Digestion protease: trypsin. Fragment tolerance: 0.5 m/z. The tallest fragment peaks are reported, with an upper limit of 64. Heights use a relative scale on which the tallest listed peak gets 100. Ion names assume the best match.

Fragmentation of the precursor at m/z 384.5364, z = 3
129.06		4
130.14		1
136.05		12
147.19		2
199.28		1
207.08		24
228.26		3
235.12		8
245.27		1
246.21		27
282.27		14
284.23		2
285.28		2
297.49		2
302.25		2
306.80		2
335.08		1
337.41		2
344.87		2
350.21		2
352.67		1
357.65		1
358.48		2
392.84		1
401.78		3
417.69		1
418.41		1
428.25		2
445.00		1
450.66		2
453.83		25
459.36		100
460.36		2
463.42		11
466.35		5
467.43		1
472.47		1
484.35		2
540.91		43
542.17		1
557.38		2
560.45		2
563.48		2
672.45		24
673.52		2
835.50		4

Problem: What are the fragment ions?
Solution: 129.06 -> y1-H2O | 136.05 -> Imm-Y | 207.08 -> a2 | 228.26 -> y2-H2O | 235.12 -> b2 | 246.21 -> y2 | 350.21 -> b3 | 401.78 -> y7 2+ | 453.83 -> b8 2+ | 459.36 -> y8 2+ | 540.91 -> y9 2+

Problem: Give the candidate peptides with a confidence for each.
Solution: AYDEIAKDVK
Reliability: secure, 99%